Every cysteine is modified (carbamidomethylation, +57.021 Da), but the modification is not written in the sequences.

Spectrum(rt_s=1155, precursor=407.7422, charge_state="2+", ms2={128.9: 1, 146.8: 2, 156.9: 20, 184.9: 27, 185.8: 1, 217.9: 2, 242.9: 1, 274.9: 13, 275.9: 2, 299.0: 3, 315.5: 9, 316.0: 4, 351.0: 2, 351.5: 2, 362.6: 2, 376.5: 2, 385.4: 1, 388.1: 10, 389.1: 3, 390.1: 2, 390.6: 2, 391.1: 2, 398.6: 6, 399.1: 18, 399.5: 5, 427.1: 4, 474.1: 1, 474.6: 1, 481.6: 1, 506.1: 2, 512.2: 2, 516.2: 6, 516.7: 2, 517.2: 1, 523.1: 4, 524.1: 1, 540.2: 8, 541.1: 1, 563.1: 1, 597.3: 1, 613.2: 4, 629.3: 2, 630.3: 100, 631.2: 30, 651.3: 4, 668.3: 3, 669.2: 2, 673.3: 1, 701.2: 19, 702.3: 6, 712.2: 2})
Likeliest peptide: LANQIGAK
Match probability: 99%
Alternative assignments: none in contention
Modifications: none
Formula: C35H63N11O11
Precursor mass error: -1.2 ppm
Backbone bonds with an ion: 7 of 7
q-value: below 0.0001
Fragment matches: a2 (156.9) | b2 (184.9) | y2 (217.9) | y3 (274.9) | b3 (299.0) | y6++ (315.5) | y7++ (351.0) | y4 (388.1) | y4 isotope (389.1) | prec-H2O++ (398.6) | b4 (427.1) | y5 (516.2) | b5-NH3 (523.1) | b5-NH3 isotope (524.1) | b5 (540.2) | b5 isotope (541.1) | y6-NH3 (613.2) | y6 (630.3) | y6 isotope (631.2) | b7 (668.3) | y7 (701.2) | y7 isotope (702.3)

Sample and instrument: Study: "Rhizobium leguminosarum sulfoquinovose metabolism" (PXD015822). The sample was prepared from Rhizobium cf. leguminosarum. Experimental condition: material: whole cell lysate; treatment: sulfoquinovose. Enzymatic digestion was performed using trypsin. Note that the data were acquired on LTQ Orbitrap Elite with CID fragmentation. Fragment masses are of low resolution, good to about 0.5 m/z.